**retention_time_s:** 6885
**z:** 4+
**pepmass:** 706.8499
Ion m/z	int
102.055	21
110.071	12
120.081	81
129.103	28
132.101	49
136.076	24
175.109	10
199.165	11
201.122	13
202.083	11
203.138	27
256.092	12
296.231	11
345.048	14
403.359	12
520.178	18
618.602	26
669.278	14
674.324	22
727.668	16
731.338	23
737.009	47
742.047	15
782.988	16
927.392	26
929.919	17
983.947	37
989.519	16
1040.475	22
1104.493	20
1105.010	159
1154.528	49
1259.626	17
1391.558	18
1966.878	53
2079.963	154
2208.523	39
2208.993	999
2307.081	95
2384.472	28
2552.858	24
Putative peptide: PVDNRDHNEEMVTRC(cam)IIEVLSNAL [90%]
PTMs: carbamidomethylation on C15 | Taxon: Mus musculus | Residues the ladder does not order: P1-M11, V12-C15, L20-N22
Annotated peaks: 132.10 -> y1, 203.14 -> y2, 669.28 -> b11++, 927.39 -> b15++, 618.60 -> b15+++, 1966.88 -> b16, 983.95 -> b16++, 2079.96 -> b17, 1040.48 -> b17++, 2208.99 -> b18, 1105.01 -> b18++, 737.01 -> b18+++, 1154.53 -> b19++, 201.12 -> int. VT, 202.08 -> int. SN, 102.06 -> imm(E), 110.07 -> imm(H)

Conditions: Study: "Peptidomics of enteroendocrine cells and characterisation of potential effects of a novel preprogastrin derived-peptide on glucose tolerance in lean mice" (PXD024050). Source species: Mus musculus. The peptides under study were measured in the absence of a protease digestion step. The mass spectrometer was Q Exactive.